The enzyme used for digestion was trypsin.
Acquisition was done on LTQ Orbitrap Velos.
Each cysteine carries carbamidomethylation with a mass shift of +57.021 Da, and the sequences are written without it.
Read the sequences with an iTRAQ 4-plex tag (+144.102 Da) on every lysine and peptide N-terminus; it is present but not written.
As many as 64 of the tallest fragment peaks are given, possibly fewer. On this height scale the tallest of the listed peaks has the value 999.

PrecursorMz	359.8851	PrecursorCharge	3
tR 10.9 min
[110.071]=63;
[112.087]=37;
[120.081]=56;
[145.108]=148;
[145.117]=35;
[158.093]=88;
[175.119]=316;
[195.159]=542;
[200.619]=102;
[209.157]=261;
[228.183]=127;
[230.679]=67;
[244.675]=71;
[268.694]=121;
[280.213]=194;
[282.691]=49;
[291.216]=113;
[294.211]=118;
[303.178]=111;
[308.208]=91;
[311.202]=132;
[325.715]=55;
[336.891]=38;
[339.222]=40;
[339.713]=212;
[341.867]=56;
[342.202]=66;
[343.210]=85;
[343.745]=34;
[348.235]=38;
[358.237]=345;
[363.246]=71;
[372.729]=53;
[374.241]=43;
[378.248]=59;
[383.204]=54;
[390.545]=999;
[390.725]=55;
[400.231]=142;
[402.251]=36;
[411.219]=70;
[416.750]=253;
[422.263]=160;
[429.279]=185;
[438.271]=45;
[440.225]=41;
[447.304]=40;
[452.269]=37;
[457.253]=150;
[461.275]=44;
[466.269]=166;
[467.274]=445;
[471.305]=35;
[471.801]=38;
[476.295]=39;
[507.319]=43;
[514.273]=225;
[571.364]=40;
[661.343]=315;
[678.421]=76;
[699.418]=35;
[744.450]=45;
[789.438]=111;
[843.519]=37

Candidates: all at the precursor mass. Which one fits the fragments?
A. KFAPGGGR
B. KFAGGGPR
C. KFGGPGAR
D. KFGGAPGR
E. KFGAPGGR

C.

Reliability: almost certain
Labelled peaks:
y1	175.119
y3	303.178
y4	400.231
y4^2+	200.619
y5	457.253
y6	514.273
y7	661.343
b1^2+	209.157
b2^2+	282.691
b3^2+	311.202
b4	678.421
b4^2+	339.713
b6^2+	416.750
b7^2+	452.269
y1-NH3	158.093
y4-NH3	383.204
y5-NH3	440.225
imm. R-NH3	112.087
imm. F	120.081
intact tag	145.108